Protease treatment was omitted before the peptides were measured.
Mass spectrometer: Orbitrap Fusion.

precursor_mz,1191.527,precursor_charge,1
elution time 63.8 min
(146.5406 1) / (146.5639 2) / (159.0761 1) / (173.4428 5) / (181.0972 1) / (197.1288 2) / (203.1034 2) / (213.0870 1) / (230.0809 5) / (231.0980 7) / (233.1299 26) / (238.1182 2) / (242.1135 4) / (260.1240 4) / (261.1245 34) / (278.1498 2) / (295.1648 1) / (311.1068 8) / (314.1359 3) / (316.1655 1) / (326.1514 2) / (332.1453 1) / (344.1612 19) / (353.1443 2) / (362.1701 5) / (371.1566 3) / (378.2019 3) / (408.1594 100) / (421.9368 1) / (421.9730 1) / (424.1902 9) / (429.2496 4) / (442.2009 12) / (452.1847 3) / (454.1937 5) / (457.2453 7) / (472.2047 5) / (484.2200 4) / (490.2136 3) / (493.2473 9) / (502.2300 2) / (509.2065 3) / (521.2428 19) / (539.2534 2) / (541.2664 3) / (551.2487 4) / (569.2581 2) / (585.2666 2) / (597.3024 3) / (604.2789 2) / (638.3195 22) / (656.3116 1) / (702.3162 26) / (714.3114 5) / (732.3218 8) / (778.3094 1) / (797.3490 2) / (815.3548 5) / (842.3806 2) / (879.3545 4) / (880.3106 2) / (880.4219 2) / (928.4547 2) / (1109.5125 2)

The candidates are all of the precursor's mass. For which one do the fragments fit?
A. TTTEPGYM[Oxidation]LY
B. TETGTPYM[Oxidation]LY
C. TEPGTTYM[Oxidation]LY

The answer is TETGTPYM[Oxidation]LY, option B. Matched fragment ions of the b and y series: 3 for A, 6 for B and 3 for C.

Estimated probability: 99%
Peak identities: {"y5": 702.3162, "y5-CH4SO": 638.3195, "y3": 442.2009, "y3-H2O": 424.1902, "b7-H2O": 732.3218, "b2": 231.0980, "b5-H2O": 472.2047, "b8-H2O": 879.3545, "y3-CH4SO": 378.2019, "b5": 490.2136, "y4-CH4SO": 541.2664, "b6-H2O": 569.2581, "y7-H2O": 842.3806, "a2": 203.1034, "y2": 295.1648, "b3": 332.1453}